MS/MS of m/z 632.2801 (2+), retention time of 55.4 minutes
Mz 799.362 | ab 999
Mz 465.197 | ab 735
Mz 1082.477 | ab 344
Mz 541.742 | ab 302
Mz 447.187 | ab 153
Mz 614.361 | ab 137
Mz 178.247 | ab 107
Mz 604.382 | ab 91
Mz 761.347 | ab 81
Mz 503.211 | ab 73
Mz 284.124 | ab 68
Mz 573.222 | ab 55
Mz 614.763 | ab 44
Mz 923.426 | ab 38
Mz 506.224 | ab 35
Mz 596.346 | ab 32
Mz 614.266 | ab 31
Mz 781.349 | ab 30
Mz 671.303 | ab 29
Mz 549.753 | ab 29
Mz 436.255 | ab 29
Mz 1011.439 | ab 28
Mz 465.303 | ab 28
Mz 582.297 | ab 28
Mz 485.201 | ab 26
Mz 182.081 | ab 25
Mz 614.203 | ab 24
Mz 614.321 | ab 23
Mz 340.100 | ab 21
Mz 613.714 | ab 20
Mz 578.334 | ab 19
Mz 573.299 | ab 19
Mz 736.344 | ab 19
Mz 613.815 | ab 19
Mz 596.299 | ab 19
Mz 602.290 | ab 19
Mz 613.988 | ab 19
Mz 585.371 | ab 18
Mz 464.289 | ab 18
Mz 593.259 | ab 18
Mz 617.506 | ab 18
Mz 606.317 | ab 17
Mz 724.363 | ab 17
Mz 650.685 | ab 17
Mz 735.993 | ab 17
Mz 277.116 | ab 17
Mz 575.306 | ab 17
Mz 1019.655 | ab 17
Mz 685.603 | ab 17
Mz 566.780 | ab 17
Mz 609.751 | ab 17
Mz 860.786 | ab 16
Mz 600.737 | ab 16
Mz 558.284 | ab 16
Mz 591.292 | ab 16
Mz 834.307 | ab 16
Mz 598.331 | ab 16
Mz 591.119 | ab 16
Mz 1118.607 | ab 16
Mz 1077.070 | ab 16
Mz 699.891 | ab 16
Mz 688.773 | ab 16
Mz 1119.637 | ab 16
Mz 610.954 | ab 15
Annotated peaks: y1 182.081, y4 465.197, y5 593.259, y7 761.347, b4 503.211, b6 671.303, b7 799.362, b9 1011.439, b10 1082.477, y4-H2O 447.187, b4-H2O 485.201, b7-H2O 781.349, int FE 277.116, int PDA 284.124
Sequences that fit: {"EPFEPAQPDAY": "almost certain"}
PTMs: none; Molecular formula: C58H78N12O20; Mass error: +0.1 ppm; Intensity explained: 62%; Backbone bonds with an ion: 5 of 10; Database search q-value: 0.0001; Protein's organism: Homo sapiens; Order not fixed by the main ion series: E1-E4, P5-A6, P8-D9

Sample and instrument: The biological source of the sample is Homo sapiens. The sample: material: CD34-enriched hematopoietic progenitor cells from mobilized blood; clinical group: benign (no hematological malignancy); extract: HLA class I peptides (W6/32 immunoaffinity); method: nano-LC-MS/MS, Orbitrap Fusion Lumos, CID, positive. Enzyme field: none; sample not digested. Peptide fragmentation: CID.